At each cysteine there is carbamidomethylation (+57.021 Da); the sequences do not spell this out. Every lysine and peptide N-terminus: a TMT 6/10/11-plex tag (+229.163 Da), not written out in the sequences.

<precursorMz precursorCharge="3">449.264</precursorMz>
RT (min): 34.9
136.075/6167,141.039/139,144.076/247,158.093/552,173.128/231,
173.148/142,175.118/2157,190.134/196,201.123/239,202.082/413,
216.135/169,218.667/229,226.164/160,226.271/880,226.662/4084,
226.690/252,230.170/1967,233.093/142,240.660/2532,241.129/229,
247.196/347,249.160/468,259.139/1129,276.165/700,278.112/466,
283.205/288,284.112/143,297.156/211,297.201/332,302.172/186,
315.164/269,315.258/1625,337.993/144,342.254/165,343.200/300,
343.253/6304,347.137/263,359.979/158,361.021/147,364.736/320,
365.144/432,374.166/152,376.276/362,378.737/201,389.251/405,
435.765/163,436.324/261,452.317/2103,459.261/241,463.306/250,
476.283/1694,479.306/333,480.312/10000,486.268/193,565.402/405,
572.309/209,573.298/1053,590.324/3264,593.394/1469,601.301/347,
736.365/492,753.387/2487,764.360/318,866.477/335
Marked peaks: y1 +R at 175.118, y2 +T at 276.165, y3 +L at 389.251, y4 +S at 476.283, y5 +N at 590.324, y6 +Y at 753.387, y7 +L at 866.477, b1 +L at 343.253, b2 +H at 480.312, b2^2 at 240.660, b3 +L at 593.394, b3^2 at 297.201, b4^2 +Y at 378.737, y1-17 at 158.093, y2-17 at 259.139, y4-17 at 459.261, y5-18 at 572.309, y5-17 at 573.298, y6-17 at 736.365, a1 at 315.258, a2 at 452.317, a3 at 565.402, int SL-28 at 173.128, int SL at 201.123, int NS at 202.082, int YN at 278.112, int NSL-18 at 297.156, int SLT at 302.172, int NSL at 315.164, int YNS at 365.144, Y immonium at 136.075, intact tag at 230.170
Peptide matches:
* LHLYNSLTR | 99%
Molecular formula: C58[13C]4H101N16[15N]O16 | Theoretical neutral mass: 1344.7717 Da | Explained intensity: 81% | Bonds covered: 8 of 8 | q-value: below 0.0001 | Taxon: Homo sapiens | Precursor neutral mass: 1344.770 Da

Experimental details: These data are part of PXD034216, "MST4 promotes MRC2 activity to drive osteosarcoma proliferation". Sample source (organism): Homo sapiens. Experimental condition: strain: SaOS-2; material: osteosarcoma cells; tmt mix: MST4 overexpression and empty vector control, three replicates each. Proteins were proteolysed with trypsin. Instrument: Orbitrap Fusion (fragmentation by HCD).